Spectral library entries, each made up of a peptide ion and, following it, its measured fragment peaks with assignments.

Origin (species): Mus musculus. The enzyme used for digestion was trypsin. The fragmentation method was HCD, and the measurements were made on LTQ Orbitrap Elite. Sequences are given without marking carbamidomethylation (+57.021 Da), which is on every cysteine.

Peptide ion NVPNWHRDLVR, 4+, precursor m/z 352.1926
120.0810	13	?
127.0868	25	?
129.1025	12	?
136.0759	10	?
141.1025	13	?
143.1181	7	?
147.1130	4	?
152.0709	19	?
152.1073	4	?
155.0817	6	?
158.0928	4	y1-NH3
159.0920	8	imm(W)
167.0817	6	?
169.0974	12	?
173.1287	4	?
175.1192	35	y1
184.1086	4	internal PN-CO
185.1651	7	?
186.1240	34	a2
199.1807	18	?
201.1238	4	?
212.1035	12	internal PN
217.1372	15	?
227.1758	4	?
244.1662	6	?
254.1511	5	?
273.1353	5	?
274.1884	6	y2
298.9145	18	y9^4+
299.1651	11	y9^4+ 13C
309.1310	4	?
329.7040	10	y5^2+
331.1791	5	?
345.2249	13	?
354.5154	5	?
360.1898	5	?
365.8658	13	y8^3+
369.1945	4	?
387.2720	13	y3
389.2512	5	?
389.7208	6	y6-NH3^2+
392.5415	18	?
398.2211	84	y9^3+
398.7349	16	?
408.9181	4	?
416.2997	4	?
444.2650	27	?
460.2516	19	?
476.2836	39	?
482.7623	4	y7-NH3^2+
491.2733	48	y7^2+
496.2657	12	?
502.2981	6	y4
531.2698	4	?
539.7816	16	y8-NH3^2+
541.3091	8	?
548.2945	100	y8^2+
553.7793	18	?
571.3561	4	?
573.3361	13	?
589.3674	11	?
596.8219	8	y9^2+
606.3036	52	?
709.3200	4	?
Reliability: almost certain

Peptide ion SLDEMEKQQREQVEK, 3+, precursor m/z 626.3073
129.1021	56	y1-H2O
130.0859	15	y1-NH3
136.0760	6	?
141.1025	5	?
146.1560	5	?
147.1127	23	y1
157.0596	6	?
157.0968	8	?
173.1283	100	a2
175.1199	9	?
178.2883	43	?
181.0965	7	?
185.0919	17	?
201.1226	23	b2
207.1130	7	?
216.1335	6	?
240.1342	16	?
244.1628	6	?
245.0766	14	?
256.1280	14	?
258.1448	16	y2-H2O
276.1551	16	y2
316.1509	8	b3
327.1677	8	?
354.1788	6	?
375.2232	11	y3
519.8157	7	?
554.2576	7	?
559.6047	10	y13^3+
586.8179	6	y9^2+
600.3516	12	?
608.2875	8	?
617.8187	17	?
641.3922	16	?
651.3391	9	y10^2+
717.3569	10	?
752.3651	7	?
770.4163	8	y6-H2O
781.3854	18	y12^2+
783.3741	20	?
788.4264	7	y6
812.4404	9	?
829.4551	8	?
830.8845	7	?
838.8981	48	y13^2+
852.4067	15	?
877.4353	8	?
898.4237	7	?
923.4471	19	?
926.5293	22	?
1013.5530	11	?
1036.5323	9	?
1044.5046	9	?
1123.5499	19	?
Reliability: almost certain

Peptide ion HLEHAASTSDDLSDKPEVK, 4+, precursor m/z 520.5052
129.1021	100	y1-H2O
130.0861	12	y1-NH3
131.0702	7	?
136.0756	9	?
147.1127	20	y1
149.0805	9	?
175.1187	14	?
178.2892	18	?
201.1232	15	?
226.1543	8	?
229.1184	10	?
240.1341	10	?
244.1650	12	?
245.1322	11	?
246.1811	23	y2
251.1502	7	b2
259.1294	30	b4^2+
292.6794	8	?
294.6479	22	b5^2+
321.6819	8	?
322.1837	8	?
330.1668	18	b6^2+
355.1610	9	?
401.7177	7	y7^2+
458.2605	11	y8^2+
458.7242	8	?
472.2760	18	y4
479.5264	7	?
498.7689	9	?
499.2831	7	?
500.2670	8	?
513.9371	10	?
514.9282	8	?
516.0298	8	?
516.2653	12	?
516.5159	8	?
517.2537	18	b4
525.2384	12	b10^2+
554.3039	44	?
573.7506	8	?
582.7495	38	b11^2+
584.3497	11	?
585.2836	8	?
588.2875	9	b5
600.3671	9	y5
603.3064	9	?
616.8008	8	y11^2+
629.3307	8	?
632.6103	13	?
642.3500	21	?
650.8308	15	?
653.3557	13	?
656.2937	18	?
658.3145	8	?
659.3276	15	b6
659.8422	13	?
666.8299	21	?
678.3467	13	?
710.8464	14	y13^2+
715.3808	10	?
724.3540	9	?
746.3627	11	b7
802.4297	21	y7
815.4454	11	?
Reliability: almost certain

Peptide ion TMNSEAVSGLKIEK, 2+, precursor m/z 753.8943
129.1021	72	y1-H2O
130.0862	11	y1-NH3
136.0750	16	?
147.1131	20	y1
157.0969	41	?
169.1359	9	?
170.4498	8	?
173.1278	10	?
175.1191	27	?
178.2894	100	?
197.1278	10	?
202.0812	14	?
205.1003	37	a2
213.0859	8	?
215.1399	11	?
233.0953	21	b2
245.2283	9	?
251.1514	11	?
303.2605	8	?
331.1249	11	internal NSE
389.2425	11	y3
400.1355	11	?
410.2432	10	?
443.3054	11	?
499.3244	11	y4-H2O
638.3484	17	?
669.4240	12	y6-H2O
731.8458	10	?
735.4117	10	?
745.8583	11	?
749.6661	14	?
774.4699	38	y7
873.5359	23	y8
944.5726	28	y9
1073.6273	16	y10
1083.8251	11	?
1160.6615	21	y11
1274.6736	23	y12
Reliability: almost certain

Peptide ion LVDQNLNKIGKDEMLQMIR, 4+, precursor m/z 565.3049
120.0808	9	?
129.1023	24	?
133.0608	14	?
136.0757	9	?
143.1179	17	internal IG-CO
159.0916	11	?
171.1127	11	internal IG
175.1189	17	y1
178.2906	8	?
185.1648	100	a2
186.1237	6	internal GK
213.1596	24	b2
217.1366	6	?
226.0818	6	?
227.0663	10	?
244.0929	24	internal DQ
288.2032	8	y2
358.1365	11	internal DQN
419.2437	20	y3
471.2212	6	internal DQNL
547.3020	41	y4
582.2986	6	y9^2+
601.6580	5	y15^3+
604.3220	6	?
610.8088	17	y10^2+
638.3412	10	?
638.6719	26	?
644.3457	12	y16^3+
654.3389	8	?
656.3443	8	?
660.3852	27	y5
667.3517	10	y11^2+
671.3463	7	?
677.0134	22	?
678.8561	5	?
679.1090	8	?
682.6870	87	y17^3+
710.0380	7	?
711.3825	6	?
715.7102	32	y18^3+
731.3995	9	y12^2+
779.9125	6	y13-NH3^2+
788.4203	24	y13^2+
791.4250	19	y6
798.4268	9	?
815.4698	5	?
826.4394	5	?
831.5143	5	?
844.9613	16	y14^2+
886.4955	11	?
888.4570	13	?
893.4727	9	y15-NH3^2+
897.5046	6	?
901.9833	35	y15^2+
903.4691	7	?
920.4686	16	y7
957.4993	6	y16-NH3^2+
958.5079	6	?
959.4923	24	?
1015.5287	8	?
1023.5285	7	y17^2+
1035.4927	21	y8
1220.6095	14	y10
1333.6890	6	y11
Reliability: almost certain

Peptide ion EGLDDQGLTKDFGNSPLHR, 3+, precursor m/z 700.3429
120.0807	40	imm(F)
129.1022	87	?
143.1180	23	internal GL-CO
169.0608	21	b2-H2O
171.1122	13	internal GL
173.1284	83	?
175.1188	66	y1
178.2719	18	?
178.2911	100	?
183.1494	17	?
187.0712	26	b2
201.1228	32	?
230.1508	14	internal TK
231.0612	13	internal DD
254.1497	22	?
261.6605	31	y4^2+
282.1457	31	b3-H2O
301.1144	14	internal DQG
312.1784	28	y2
344.1457	12	internal LDD
351.1674	17	?
387.2000	13	?
397.1721	45	b4-H2O
425.2645	15	y3
494.1854	17	?
503.2947	33	?
512.1990	30	b5-H2O
522.3151	98	y4
529.3149	16	?
577.7936	14	?
585.8039	41	y10^2+
593.2949	41	?
602.3622	47	?
609.3444	43	y5
610.3587	15	?
636.3291	34	y11^2+
673.3978	87	?
691.3727	14	?
694.3358	13	precursor-H2O^3+
697.2830	29	b7-H2O
713.3665	13	?
721.3804	61	y13^2+
723.3857	34	y6
776.8989	63	y14-NH3^2+
780.4098	86	y7
785.4065	29	y14^2+
786.4784	24	?
842.9189	28	y15^2+
843.4221	40	y15^2+ 13C
843.9340	12	?
891.9227	21	y16-NH3^2+
894.3994	17	?
896.4273	16	?
900.4430	47	y16^2+
900.9372	65	y16^2+ 13C
905.1260	12	?
927.4791	62	y8
1002.5435	15	?
1026.4606	12	?
1042.5052	64	y9
1104.6138	12	?
1154.5402	22	b11-H2O
1170.6035	14	y10
1271.6410	18	y11
Reliability: almost certain